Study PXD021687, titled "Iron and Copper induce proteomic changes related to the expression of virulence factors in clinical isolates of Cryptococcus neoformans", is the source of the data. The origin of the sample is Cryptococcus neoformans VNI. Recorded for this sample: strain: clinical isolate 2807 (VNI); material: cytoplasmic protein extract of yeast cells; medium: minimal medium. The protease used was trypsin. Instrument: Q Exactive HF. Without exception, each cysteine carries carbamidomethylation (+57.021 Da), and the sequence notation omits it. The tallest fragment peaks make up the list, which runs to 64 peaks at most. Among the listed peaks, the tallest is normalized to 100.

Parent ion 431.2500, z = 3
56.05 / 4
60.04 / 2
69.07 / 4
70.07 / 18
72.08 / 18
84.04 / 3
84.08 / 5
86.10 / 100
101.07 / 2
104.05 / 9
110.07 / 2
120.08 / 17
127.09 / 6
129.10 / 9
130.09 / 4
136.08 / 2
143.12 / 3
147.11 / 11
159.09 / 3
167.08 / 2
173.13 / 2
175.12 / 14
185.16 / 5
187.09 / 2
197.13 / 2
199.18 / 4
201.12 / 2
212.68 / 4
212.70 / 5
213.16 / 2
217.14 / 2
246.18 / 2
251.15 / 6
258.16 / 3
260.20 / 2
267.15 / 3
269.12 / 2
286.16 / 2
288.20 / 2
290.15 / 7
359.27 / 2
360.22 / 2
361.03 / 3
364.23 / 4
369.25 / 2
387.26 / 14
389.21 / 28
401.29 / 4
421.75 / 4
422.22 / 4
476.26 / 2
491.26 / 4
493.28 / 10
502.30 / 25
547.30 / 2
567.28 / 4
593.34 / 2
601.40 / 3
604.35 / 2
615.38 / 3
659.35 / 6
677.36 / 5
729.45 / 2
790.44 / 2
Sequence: IHLEPSIIVDR (prob. 99%)
PTMs: none
Cleavages seen: 8 of 10
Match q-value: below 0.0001
Protein match: COPII-coated vesicle component Erv46 (CNAG_01637, J9VTR9)
Position in protein: 55-65
Taxon: Cryptococcus neoformans
Measured neutral mass: 1290.728 Da
What each peak is:
- 86.10: L/I immonium
- 389.21: y3
- 502.30: y4
- 72.08: V immonium
- 70.07: P immonium
- 175.12: y1
- 493.28: b4
- 290.15: y2
- 659.35: b6-H2O
- 251.15: b2
- 185.16: internal IV-CO
- 677.36: b6
- 364.23: b3
- 84.04: E-H2O immonium
- 615.38: y5
- 790.44: b7
- 201.12: internal SI
- 110.07: H immonium
- 60.04: S immonium
- 213.16: internal IV
- 173.13: internal SI-CO